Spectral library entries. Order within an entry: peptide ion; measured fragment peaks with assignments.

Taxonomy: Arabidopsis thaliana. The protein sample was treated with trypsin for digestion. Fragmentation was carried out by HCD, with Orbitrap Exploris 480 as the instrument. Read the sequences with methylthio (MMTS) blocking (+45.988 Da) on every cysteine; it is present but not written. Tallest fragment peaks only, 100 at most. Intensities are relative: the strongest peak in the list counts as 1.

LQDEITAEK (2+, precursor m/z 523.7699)
129.10;0.17 <y1-H2O>
130.09;0.08 <y1-NH3>
131.12;0.58
136.08;0.05
136.69;0.03
147.11;0.25 <y1>
173.09;0.08 <TA internal>
175.12;0.08
178.91;0.04
182.13;0.11
183.11;0.06
197.13;0.04
200.14;0.07
201.09;0.04 <AE internal>
201.12;0.04
208.10;0.11
210.12;0.05
225.12;0.19 <b2-NH3>
227.07;0.07 <DE-H2O internal>
227.14;0.10
227.30;0.27
228.14;0.04
240.14;0.05
241.08;0.04
242.15;0.26 <b2>
244.09;0.07 <QD internal>
245.08;0.11 <DE internal>
255.13;0.06
258.15;0.16 <y2-H2O>
273.62;0.03
276.16;0.12 <y2>
294.15;0.03
302.14;0.08 <TAE internal>
318.55;0.03
326.17;0.04
347.19;0.20 <y3>
357.18;0.05 <b3>
358.16;0.06 <DEI internal>
393.18;0.05
395.67;0.03
416.26;0.05
441.20;0.10
448.24;0.43 <y4>
458.23;0.26 <y8-H2O++>
459.21;0.06 <DEIT internal>
467.23;0.04 <y8++>
469.19;0.04 <b4-NH3>
486.22;0.06 <b4>
506.26;0.03
512.24;0.06
514.28;0.04
537.59;0.04
561.33;0.17 <y5>
570.24;0.07
618.32;0.08
656.24;0.04
672.36;0.03 <y6-H2O>
690.37;0.17 <y6>
700.86;0.05
719.37;0.13
768.32;0.04
788.40;0.03
805.40;1.00 <y7>
818.44;0.19
898.41;0.03
915.45;0.05 <y8-H2O>
916.43;0.42 <y8-NH3>
933.45;0.21 <y8>
1077.01;0.03
Reliability: 0.99

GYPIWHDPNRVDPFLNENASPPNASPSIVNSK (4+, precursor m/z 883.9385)
120.08;0.05 <immonium F>
129.10;0.05 <y1-H2O>
136.08;0.02 <immonium Y>
147.11;0.03 <y1>
157.10;0.03 <SP-CO internal>
159.08;0.02 <AS internal>
159.09;0.02 <immonium W>
183.15;0.04 <PI-CO internal>
185.09;0.02 <SP internal>
193.10;0.07 <a2>
211.14;0.03 <PI internal>
212.10;0.03 <PN internal>
221.09;0.02 <b2>
227.28;0.02
227.30;0.17
234.15;0.06 <y2>
244.09;0.03 <NE internal>
309.16;0.04 <PPN internal>
318.15;0.06 <b3>
331.16;0.03 <y3-NH3>
348.19;0.07 <y3>
358.14;0.02 <NEN internal>
370.17;0.03 <NASP internal>
372.72;0.05 <y7++>
380.19;0.05 <PPNA internal>
388.24;0.02
431.23;0.03 <b4>
447.26;0.06 <y4>
467.23;0.05 <PPNAS internal>
557.30;0.09 <y11++>
567.26;0.05
582.30;0.04 <PNRVD internal>
596.82;0.02 <y12-H2O++>
597.32;0.06 <y12-NH3++>
601.30;0.02 <PFLNE internal>
605.83;1.00 <y12++>
615.81;0.03
617.31;0.03 <b5>
649.31;0.05 <PIWHD internal>
651.31;0.02
672.67;0.03
725.85;0.04 <b12++>
737.87;0.03
744.43;0.18 <y7>
746.03;0.03 <b19+++>
754.37;0.03 <b6>
764.39;0.04
786.38;0.02
790.40;0.03
792.39;0.03
794.41;0.03
831.46;0.07 <y8>
833.91;0.02
844.88;0.03
847.91;0.08 <b14++>
851.43;0.04
863.47;0.04
869.40;0.07 <b7>
875.86;0.03
890.45;0.02
902.50;0.02 <y9>
903.50;0.03
904.45;0.07 <b15++>
906.43;0.02
915.95;0.03
961.47;0.07 <b16++>
972.97;0.03
976.46;0.02
977.48;0.02
1008.49;0.02
1016.54;0.05 <y10>
1020.47;0.02
1025.99;0.06 <b17++>
1026.50;0.10 <b17++ M+1>
1043.51;0.04
1048.51;0.02
1052.01;0.02
1052.51;0.05
1083.02;0.07 <b18++>
1110.53;0.03
1113.59;0.21 <y11>
1118.53;0.09 <b19++>
1139.55;0.02
1145.03;0.02
1148.06;0.02
1153.04;0.06 <b20-H2O++>
1153.54;0.11 <b20-NH3++>
1162.05;0.10 <b20++>
1192.63;0.02 <y12-H2O>
1193.63;0.02 <y12-NH3>
1210.65;0.18 <y12>
1230.60;0.02
1231.60;0.02
1297.67;0.04
1367.67;0.02
1436.70;0.02
1450.69;0.08 <b12>
1454.71;0.03
1551.71;0.02
1706.79;0.02
Reliability: 0.99

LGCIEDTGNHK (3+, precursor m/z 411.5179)
120.08;0.27
122.01;0.18
129.10;0.25 <y1-H2O>
130.09;0.24 <y1-NH3>
131.03;0.17
136.08;0.24
141.10;0.06
143.12;0.24 <a2>
147.11;0.32 <y1>
155.08;0.11
156.08;0.06
157.13;0.20
159.08;0.05
166.06;0.09
171.11;0.26 <b2>
173.13;0.06
175.12;0.10
179.03;0.22
185.13;0.16
187.09;0.10
193.10;0.23
201.12;0.06
207.03;0.17
212.10;0.06
215.14;0.14
219.15;0.11
221.09;0.05
226.12;0.19
227.29;0.13
227.30;0.07
234.12;0.05
235.09;0.71
235.11;0.06
240.14;0.14
243.13;0.15
247.13;0.06
251.15;0.06
252.11;0.06
258.10;0.06
258.15;0.09
263.09;0.12
266.16;0.10 <y2-H2O>
269.16;0.04
270.16;0.10
275.09;0.07
275.13;0.07
276.16;0.10
278.65;0.19 <y5++>
284.17;0.32 <y2>
297.16;0.17
298.16;0.36
311.21;0.07
312.21;0.22
320.11;0.23 <b3>
322.19;0.10
339.20;0.06
340.21;0.22
358.16;0.05 <IED internal>
383.25;0.39
391.18;0.08
391.68;0.15 <y7-H2O++>
398.22;0.09 <y3>
400.68;0.09 <y7++>
420.20;0.06
438.21;0.05 <y4-NH3>
455.24;0.25 <y4>
457.22;0.15 <y8++>
466.74;0.09
467.25;0.17
490.25;0.07
497.21;0.06
525.21;0.07
538.27;0.08 <y5-H2O>
539.26;0.09 <y5-NH3>
543.22;0.05
545.34;0.06
546.29;0.05
551.29;0.14
556.29;0.46 <y5>
558.81;0.07
559.31;0.20
560.23;0.15 <y10++>
575.31;0.09
603.34;0.12
626.26;0.07
653.30;0.17 <y6-H2O>
654.24;0.05
657.36;0.10
658.36;0.21
659.37;0.21
671.31;0.60 <y6>
721.40;0.06
764.33;0.08
765.32;0.06
778.41;0.06
782.34;0.39 <y7-H2O>
795.42;0.10
796.43;0.13
800.36;1.00 <y7>
913.44;0.22 <y8>
Reliability: 0.99

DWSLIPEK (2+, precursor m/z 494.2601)
120.08;0.07
129.10;0.05 <y1-H2O>
130.07;0.26
130.09;0.05 <y1-NH3>
132.08;0.19
143.05;0.24
145.22;0.03
147.11;0.13 <y1>
159.09;0.07 <immonium W>
173.13;0.04 <SL-CO internal>
177.34;0.03
187.09;0.16
194.95;0.02
199.11;0.05 <PE-CO internal>
201.12;0.10 <SL internal>
205.10;0.03
227.10;0.14 <PE internal>
227.30;0.30
236.05;0.03
254.08;0.04
256.11;0.05
257.09;0.04
258.14;0.03 <y2-H2O>
274.12;0.60 <a2>
276.16;0.07 <y2>
284.10;0.12 <b2-H2O>
297.15;0.02
302.11;0.16 <b2>
314.21;0.03 <SLI internal>
355.20;0.04 <y3-H2O>
371.14;0.07 <b3-H2O>
373.21;1.00 <y3>
389.15;0.07 <b3>
470.29;0.03
484.22;0.05 <b4-H2O>
486.29;0.11 <y4>
599.38;0.06 <y5>
627.21;0.03
660.60;0.03
660.67;0.03
686.41;0.32 <y6>
Reliability: 0.99

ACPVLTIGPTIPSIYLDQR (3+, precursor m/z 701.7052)
120.08;0.17
121.33;0.04
129.10;0.05
136.08;0.09 <immonium Y>
136.13;0.05
157.10;0.07 <PS-CO internal>
169.13;0.13 <PV-CO internal>
173.13;0.13 <SI-CO internal>
175.12;0.07 <y1>
185.09;0.16 <PS internal>
193.05;0.06 <a2>
197.13;0.11 <PV internal>
199.11;0.04 <PT internal>
201.12;0.09 <SI internal>
221.04;0.07 <b2>
227.29;0.53
227.31;0.08
238.12;0.15
280.17;0.09 <IPS-H2O internal>
298.18;0.06 <IPS internal>
303.18;0.57 <y2>
310.21;0.09 <PVL internal>
318.10;0.09 <b3>
393.25;0.12
418.21;0.08 <y3>
496.27;0.15 <y8++>
512.31;0.06
530.25;0.06 <b5>
547.33;0.05
613.29;0.11 <b6-H2O>
689.36;0.05 <PSIYLD internal>
694.35;0.35 <y5>
761.46;0.12
807.44;0.20 <y6>
808.42;0.05
894.47;0.32 <y7>
894.57;0.05
928.89;0.06
973.52;0.10 <y8-H2O>
974.50;0.06 <y8-NH3>
991.52;1.00 <y8>
Reliability: 0.99